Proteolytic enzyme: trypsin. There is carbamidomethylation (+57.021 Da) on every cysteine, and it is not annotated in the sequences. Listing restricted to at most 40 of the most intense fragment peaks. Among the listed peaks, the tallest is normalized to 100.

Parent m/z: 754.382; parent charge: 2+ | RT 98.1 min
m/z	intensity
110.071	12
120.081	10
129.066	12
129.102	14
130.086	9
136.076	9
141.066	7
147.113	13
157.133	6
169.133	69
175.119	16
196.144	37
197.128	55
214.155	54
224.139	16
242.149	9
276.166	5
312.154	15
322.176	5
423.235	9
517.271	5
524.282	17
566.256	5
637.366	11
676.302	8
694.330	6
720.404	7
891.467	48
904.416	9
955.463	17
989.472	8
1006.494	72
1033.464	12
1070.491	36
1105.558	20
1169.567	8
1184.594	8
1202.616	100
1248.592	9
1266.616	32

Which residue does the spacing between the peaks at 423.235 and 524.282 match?
Subtraction gives 101.047, which matches the residue mass of threonine (T) (101.048).

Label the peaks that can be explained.
175.119 → y1 +R
276.166 → y2 +T
423.235 → y3 +F
524.282 → y4 +T
637.366 → y5 +I
955.463 → y8 +GNM[Oxidation]
1070.491 → y9 +D
1169.567 → y10 +V
1266.616 → y11 +P
242.149 → b2 +QL
720.404 → y6-CH4SO
891.467 → y8-CH4SO
1006.494 → y9-CH4SO
1105.558 → y10-CH4SO
1202.616 → y11-CH4SO
1248.592 → y11-H2O
224.139 → b2-H2O
322.176 → b3-NH3
214.155 → a2
312.154 → int(PVD)
120.081 → Imm-F

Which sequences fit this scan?
- QLPVDGNM[Oxidation]ITFTR (0.99)

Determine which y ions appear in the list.
y1, y2, y3, y4, y5, y8, y9, y10 and y11.